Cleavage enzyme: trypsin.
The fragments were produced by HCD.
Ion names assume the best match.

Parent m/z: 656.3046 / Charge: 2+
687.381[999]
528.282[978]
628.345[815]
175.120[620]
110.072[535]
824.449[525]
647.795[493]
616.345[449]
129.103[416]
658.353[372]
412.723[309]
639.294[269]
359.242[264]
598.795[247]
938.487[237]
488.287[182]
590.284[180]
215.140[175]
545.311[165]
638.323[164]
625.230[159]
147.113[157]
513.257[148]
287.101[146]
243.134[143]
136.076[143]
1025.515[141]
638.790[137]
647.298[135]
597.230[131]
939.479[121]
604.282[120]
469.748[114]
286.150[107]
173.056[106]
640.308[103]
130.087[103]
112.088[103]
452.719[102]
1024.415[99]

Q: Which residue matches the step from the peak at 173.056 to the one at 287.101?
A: For a gap of 114.045, the match is asparagine (N), with residue mass 114.043.

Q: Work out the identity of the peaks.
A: 110.072 (Imm-H), 112.088 (Imm-R-NH3), 173.056 (b2), 175.120 (y1), 287.101 (b3), 359.242 (y3), 412.723 (y7²⁺), 469.748 (y8²⁺), 488.287 (y4), 513.257 (y9²⁺), 590.284 (y11-NH3²⁺), 598.795 (y11²⁺), 616.345 (y5), 625.230 (b6), 647.298 (precursor-H2O²⁺), 647.795 (precursor-NH3²⁺), 687.381 (y6), 824.449 (y7), 938.487 (y8), 1024.415 (b10), 1025.515 (y9)

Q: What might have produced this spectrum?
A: DGNSNHAQEALR (99%)

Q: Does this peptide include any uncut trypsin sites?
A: None were missed.

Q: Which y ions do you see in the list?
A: y1, y3, y4, y5, y6, y7, y8, y9 and y11.

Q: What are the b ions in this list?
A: b2, b3, b6 and b10.

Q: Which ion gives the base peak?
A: The annotation at m/z 687.381 is y6, which stands for the last 6 residues (AQEALR), charge 1+.